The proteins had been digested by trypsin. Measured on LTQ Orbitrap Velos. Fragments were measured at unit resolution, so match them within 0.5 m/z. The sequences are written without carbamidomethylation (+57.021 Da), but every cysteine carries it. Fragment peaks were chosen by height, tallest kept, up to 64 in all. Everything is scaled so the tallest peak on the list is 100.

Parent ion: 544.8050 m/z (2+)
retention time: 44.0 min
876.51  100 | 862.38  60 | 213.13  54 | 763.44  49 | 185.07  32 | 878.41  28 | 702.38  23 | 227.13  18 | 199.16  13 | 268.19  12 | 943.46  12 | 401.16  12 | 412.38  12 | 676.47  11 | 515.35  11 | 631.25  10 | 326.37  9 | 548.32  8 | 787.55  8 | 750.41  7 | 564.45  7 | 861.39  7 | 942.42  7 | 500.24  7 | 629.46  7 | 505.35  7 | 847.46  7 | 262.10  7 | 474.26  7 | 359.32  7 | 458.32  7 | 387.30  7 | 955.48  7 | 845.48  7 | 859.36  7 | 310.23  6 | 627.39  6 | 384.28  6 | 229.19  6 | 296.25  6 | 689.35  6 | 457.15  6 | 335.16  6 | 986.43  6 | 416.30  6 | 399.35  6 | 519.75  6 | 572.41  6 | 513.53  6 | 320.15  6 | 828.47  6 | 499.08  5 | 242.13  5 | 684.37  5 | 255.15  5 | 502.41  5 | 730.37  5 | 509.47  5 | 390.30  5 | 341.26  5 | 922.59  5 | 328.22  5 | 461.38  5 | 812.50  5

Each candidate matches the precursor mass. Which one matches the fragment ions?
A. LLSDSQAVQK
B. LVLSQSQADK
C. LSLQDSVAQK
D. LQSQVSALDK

Option B.

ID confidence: 99%
Fragment matches: y8 at 876.51, b2 at 213.13, y7 at 763.44, a2 at 185.07, y6 at 676.47, b3 at 326.37, y5 at 548.32, b9 at 942.42, y2 at 262.10, y4 at 461.38